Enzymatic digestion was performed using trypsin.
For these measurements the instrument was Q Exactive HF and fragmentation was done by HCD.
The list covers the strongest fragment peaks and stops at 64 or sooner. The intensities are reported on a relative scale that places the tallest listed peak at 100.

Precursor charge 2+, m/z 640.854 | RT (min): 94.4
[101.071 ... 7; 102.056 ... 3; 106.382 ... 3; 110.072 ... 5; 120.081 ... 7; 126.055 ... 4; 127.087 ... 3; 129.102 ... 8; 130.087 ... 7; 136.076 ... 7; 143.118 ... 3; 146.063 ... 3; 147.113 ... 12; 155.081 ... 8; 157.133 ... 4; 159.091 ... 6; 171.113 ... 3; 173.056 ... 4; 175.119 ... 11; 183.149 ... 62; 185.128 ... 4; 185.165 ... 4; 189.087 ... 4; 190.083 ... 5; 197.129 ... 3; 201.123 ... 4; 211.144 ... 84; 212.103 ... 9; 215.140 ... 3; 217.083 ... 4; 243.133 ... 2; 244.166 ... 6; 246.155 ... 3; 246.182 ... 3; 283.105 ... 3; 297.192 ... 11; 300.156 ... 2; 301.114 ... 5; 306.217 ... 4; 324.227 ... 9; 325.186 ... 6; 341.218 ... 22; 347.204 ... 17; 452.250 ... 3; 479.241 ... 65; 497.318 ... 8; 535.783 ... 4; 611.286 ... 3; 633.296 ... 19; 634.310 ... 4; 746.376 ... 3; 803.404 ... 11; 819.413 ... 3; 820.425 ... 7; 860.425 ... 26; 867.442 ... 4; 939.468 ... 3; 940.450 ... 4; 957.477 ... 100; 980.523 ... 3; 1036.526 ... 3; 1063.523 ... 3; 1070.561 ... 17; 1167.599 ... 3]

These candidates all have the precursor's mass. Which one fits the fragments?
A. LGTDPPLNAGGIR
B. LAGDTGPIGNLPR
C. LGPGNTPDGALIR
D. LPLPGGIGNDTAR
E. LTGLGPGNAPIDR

D; LPLPGGIGNDTAR. How many b and y ions does each candidate match? 3 for A, 3 for B, 4 for C, 14 for D and 3 for E.

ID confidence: near certain, 99%
Identified fragments: y1 = 175.12 | y2 = 246.16 | y3 = 347.20 | y6 = 633.30 | y7 = 746.38 | y8 = 803.40 | y9 = 860.43 | y10 = 957.48 | y10++ = 479.24 | y11 = 1070.56 | y11++ = 535.78 | y12 = 1167.60 | b2 = 211.14 | b3 = 324.23 | y10-H2O = 939.47 | y10-NH3 = 940.45 | b3-H2O = 306.22 | a2 = 183.15 | int PG-CO = 127.09 | int GI-CO = 143.12 | int PG = 155.08 | int GI = 171.11 | int DT-CO = 189.09 | int PGG = 212.10 | int DT = 217.08 | int LPGG = 325.19